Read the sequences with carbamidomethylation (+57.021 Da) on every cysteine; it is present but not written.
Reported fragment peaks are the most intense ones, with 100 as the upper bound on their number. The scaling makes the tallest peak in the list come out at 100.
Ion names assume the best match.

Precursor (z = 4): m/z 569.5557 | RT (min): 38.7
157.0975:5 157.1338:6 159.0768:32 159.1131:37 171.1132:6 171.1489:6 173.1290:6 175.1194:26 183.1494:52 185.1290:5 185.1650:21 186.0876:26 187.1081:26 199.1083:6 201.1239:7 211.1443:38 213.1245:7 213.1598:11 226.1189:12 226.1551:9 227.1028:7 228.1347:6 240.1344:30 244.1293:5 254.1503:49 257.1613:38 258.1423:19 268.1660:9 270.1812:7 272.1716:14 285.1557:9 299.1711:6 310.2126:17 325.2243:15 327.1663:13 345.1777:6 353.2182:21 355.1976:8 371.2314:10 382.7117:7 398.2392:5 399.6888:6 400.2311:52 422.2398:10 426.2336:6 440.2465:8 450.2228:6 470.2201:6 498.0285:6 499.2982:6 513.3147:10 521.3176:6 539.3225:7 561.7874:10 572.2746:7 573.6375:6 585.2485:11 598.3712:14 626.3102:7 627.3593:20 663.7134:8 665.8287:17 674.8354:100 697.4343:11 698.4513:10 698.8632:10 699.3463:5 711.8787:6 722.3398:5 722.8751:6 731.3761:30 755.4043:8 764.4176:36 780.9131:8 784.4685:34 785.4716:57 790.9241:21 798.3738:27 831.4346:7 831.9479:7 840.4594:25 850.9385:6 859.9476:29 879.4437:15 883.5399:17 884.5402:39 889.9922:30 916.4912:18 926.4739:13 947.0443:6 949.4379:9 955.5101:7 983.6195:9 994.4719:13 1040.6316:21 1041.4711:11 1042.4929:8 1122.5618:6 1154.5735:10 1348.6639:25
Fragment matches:
175.1194  y1 +R
400.2311  y4 +PGA
513.3147  y5 +L
257.1613  y5++
627.3593  y6 +N
764.4176  y7 +H
382.7117  y7++
879.4437  y8 +D
994.4719  y9 +D
1122.5618  y10 +K
561.7874  y10++
626.3102  y11++ +E
1348.6639  y12 +P
674.8354  y12++
450.2228  y12+++
731.3761  y13++ +L
780.9131  y14++ +V
831.4346  y15++ +T
859.9476  y16++ +G
573.6375  y16+++
916.4912  y17++ +L
159.0768  b2 +TG
258.1423  b3 +V
345.1777  b4 +S
665.8287  y12-H2O++
850.9385  y16-H2O++
240.1344  b3-H2O
327.1663  b4-H2O
426.2336  b5-H2O
539.3225  b6-H2O
226.1189  int(PGA)
244.1293  int(GVS)
268.1660  int(LPG)
270.1812  int(VLG)
310.2126  int(VLP)
355.1976  int(PEK)
371.2314  int(VLGT)
585.2485  int(PEKDD)
Matches:
1. TGVSVLGTVLPEKDDHNLPGAR: 0.99
Precursor mass error: -1.4 ppm; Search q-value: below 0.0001; Neutral mass: 2274.194 Da

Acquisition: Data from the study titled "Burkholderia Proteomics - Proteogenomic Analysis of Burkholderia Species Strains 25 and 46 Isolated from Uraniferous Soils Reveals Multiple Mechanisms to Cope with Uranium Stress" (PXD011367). Source species: Burkholderia sp. H5.7(2011). Two Burkholderia strains isolated from uranium-contaminated soil were grown in microcosms with or without uranyl nitrate to study how they cope with uranium stress. Cell proteomes from treated and untreated cultures at day 1, the time of maximum uranium depletion, were compared by label-free shotgun proteomics alongside genome sequencing. Sample details: strain: SRS-46; genome: SAMN08567954; material: cells; treatment: untreated (no uranium); dose: 0 µM uranium; time: 1 day; medium: 4 M medium with 0.04% yeast extract. Digestion of the proteins employed trypsin. Measurements were performed with Q Exactive as the instrument.